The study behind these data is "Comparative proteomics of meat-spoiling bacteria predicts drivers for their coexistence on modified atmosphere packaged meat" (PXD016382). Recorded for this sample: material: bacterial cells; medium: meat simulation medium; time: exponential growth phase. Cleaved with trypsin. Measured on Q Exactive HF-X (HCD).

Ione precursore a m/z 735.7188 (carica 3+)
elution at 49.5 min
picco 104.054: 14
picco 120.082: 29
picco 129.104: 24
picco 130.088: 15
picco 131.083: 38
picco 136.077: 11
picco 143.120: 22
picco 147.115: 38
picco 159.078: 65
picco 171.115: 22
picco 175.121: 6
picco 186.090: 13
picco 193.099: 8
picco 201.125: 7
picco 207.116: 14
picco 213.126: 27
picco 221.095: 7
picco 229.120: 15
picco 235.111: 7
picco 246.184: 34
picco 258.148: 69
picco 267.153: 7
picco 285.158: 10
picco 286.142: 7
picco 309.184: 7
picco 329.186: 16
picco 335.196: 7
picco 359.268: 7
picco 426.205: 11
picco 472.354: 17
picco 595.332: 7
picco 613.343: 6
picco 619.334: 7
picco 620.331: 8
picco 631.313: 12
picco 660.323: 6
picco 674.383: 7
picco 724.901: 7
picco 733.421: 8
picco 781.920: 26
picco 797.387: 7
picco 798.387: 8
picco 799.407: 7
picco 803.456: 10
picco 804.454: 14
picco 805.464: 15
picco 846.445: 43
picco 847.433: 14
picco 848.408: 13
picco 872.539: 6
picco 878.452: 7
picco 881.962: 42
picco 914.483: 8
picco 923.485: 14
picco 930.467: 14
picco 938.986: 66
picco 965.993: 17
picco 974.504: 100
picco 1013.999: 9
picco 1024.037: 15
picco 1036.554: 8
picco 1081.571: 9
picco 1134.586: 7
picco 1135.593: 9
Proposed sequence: SAVANAENNFSLDREDLIVK (0.99)
PTMs: none
Calculated mass: 2204.1073 Da
Explained intensity: 71%
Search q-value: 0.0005
Protein's organism: Leuconostoc gelidum
Specificity: one end was not made by the enzyme
Annotated peaks: 120.082 -> F immonium, 129.104 -> y1-H2O, 130.088 -> y1-NH3, 131.083 -> a2, 143.120 -> internal AV-CO, 147.115 -> y1, 159.078 -> b2, 171.115 -> internal AV, 186.090 -> internal AN, 201.125 -> internal SL, 207.116 -> internal FS-CO, 229.120 -> internal LD, 235.111 -> internal FS, 246.184 -> y2, 258.148 -> b3, 285.158 -> internal VAN, 329.186 -> b4, 359.268 -> y3, 426.205 -> b5-NH3, 472.354 -> y4, 724.901 -> y12++, 781.920 -> y13++, 846.445 -> y14++, 881.962 -> y15++, 930.467 -> y16-NH3++, 938.986 -> y16++, 965.993 -> y17-NH3++, 974.504 -> y17++, 1024.037 -> y18++